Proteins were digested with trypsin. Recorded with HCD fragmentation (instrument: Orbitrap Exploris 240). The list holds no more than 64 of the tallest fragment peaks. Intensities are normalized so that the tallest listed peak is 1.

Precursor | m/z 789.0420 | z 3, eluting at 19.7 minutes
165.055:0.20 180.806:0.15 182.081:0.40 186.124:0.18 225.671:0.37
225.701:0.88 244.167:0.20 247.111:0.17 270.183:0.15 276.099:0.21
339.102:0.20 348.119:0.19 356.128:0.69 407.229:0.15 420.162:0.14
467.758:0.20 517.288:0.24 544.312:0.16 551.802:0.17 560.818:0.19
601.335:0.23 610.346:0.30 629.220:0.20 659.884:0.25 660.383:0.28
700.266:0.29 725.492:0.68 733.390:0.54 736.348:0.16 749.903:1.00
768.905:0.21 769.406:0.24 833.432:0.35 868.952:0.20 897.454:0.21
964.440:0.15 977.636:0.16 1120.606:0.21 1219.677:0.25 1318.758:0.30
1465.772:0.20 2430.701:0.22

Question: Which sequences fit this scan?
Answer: LSGKPTHVNVSVVM(ox)AEADGTC(pam)Y
Confidence in the match: 99%
Not ruled out: none in contention

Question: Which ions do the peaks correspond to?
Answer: y1 at 182.081 | GK internal at 186.124 | VM(ox) internal at 247.111 | TC(pam) internal at 276.099 | M(ox)AE internal at 348.119 | y2 at 356.128 | b9(2+) at 467.758 | b10(2+) at 517.288 | b11-18(2+) at 551.802 | b11(2+) at 560.818 | b12-18(2+) at 601.335 | b12(2+) at 610.346 | y5 at 629.220 | b13(2+) at 659.884 | b13(2+) M+1 at 660.383 | y6 at 700.266 | b14(2+) at 733.390 | b15(2+) at 768.905 | b15(2+) M+1 at 769.406 | b16(2+) at 833.432 | b17(2+) at 868.952 | b11 at 1120.606 | b12 at 1219.677 | b13 at 1318.758 | b14 at 1465.772

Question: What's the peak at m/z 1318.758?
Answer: You are looking at b13 at m/z 1318.758, which corresponds to the first 13 residues (LSGKPTHVNVSVV), charge 1+.

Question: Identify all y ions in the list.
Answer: y1, y2, y5 and y6.

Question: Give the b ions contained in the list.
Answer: b9, b10, b11, b12, b13, b14, b15, b16 and b17.

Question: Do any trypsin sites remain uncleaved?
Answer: No, none.